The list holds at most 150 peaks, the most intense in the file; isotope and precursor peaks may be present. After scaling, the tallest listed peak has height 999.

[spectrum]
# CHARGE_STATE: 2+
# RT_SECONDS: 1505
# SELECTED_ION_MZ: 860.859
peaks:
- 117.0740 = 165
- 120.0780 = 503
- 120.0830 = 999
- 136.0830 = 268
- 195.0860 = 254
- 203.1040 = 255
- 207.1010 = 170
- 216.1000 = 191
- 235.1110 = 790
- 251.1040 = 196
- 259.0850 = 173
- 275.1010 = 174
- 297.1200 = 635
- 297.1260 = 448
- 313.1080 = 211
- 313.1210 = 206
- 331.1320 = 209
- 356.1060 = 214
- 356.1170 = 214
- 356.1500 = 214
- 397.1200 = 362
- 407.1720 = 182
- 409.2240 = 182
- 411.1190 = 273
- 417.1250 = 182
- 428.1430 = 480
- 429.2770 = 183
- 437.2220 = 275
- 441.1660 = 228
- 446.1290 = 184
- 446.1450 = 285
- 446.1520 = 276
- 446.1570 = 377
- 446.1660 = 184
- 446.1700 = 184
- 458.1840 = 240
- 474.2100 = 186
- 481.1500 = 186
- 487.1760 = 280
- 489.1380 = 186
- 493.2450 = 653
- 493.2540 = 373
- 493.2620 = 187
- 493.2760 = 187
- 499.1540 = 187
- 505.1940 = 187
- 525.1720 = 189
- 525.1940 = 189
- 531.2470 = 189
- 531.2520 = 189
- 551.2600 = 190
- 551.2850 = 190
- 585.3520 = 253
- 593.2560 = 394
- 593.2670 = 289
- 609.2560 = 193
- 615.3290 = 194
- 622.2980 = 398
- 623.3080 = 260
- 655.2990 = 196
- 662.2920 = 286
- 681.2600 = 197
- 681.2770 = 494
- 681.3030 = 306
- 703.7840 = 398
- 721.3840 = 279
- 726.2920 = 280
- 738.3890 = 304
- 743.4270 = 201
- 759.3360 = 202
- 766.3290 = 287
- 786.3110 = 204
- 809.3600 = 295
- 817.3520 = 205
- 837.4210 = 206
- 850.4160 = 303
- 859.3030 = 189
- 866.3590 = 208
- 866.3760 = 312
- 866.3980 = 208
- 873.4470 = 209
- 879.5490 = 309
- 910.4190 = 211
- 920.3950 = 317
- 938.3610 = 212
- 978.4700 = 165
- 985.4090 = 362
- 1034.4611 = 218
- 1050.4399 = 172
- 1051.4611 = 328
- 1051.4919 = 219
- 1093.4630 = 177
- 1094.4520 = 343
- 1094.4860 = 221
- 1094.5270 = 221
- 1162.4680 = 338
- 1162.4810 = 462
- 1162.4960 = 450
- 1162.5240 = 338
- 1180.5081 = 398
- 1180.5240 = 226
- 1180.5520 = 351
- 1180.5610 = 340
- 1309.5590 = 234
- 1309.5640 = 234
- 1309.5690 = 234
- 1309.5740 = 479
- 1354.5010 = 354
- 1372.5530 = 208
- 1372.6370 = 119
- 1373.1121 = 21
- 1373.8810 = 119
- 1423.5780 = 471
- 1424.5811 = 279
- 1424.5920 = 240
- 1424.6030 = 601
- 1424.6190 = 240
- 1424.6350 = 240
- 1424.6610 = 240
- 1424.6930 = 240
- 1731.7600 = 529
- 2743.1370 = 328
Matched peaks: 297.1260 [y(2) +FM] | 1162.4810 [y(10)] | 331.1320 [b(3) +DSQ] | 446.1520 [b(4) +D] | 938.3610 [b(9)] | 1051.4919 [b(10) +L] | 1180.5240 [b(11) +E] | 1309.5640 [b(12) +E] | 655.2990 [b(12)++] | 1424.6030 [b(13) +D] | 786.3110 [b(14)++ +F] | 1372.5530 [y(12)-H2O] | 313.1080 [b(3)-H2O] | 428.1430 [b(4)-H2O] | 726.2920 [b(7)-H2O] | 920.3950 [b(9)-H2O] | 1034.4611 [b(10)-NH3] | 1162.5240 [b(11)-H2O] | 703.7840 [b(13)-H2O++] | 120.0830 [imm F]
Best match: DSQDLGQHGLEEDFM - 99%
PTMs: none
Explained intensity: 20%
Taxon: Homo sapiens
Order not fixed by the main ion series: D1-Q3, G6-G9

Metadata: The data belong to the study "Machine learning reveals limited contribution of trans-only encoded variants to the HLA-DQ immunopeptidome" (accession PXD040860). The analysed material came from Homo sapiens. Sample conditions: run type: fraction series; strain: IHW09093; material: HLA-homozygous B lymphoblastoid cells; medium: RPMI with 15% fetal bovine serum and sodium pyruvate; extract: HLA-DQ-bound peptides (SPVL3 antibody affinity eluate); fraction: RP-HPLC fraction 22. Digestion protocol: none (no protease). Measurements were performed with TripleTOF 5600 as the instrument.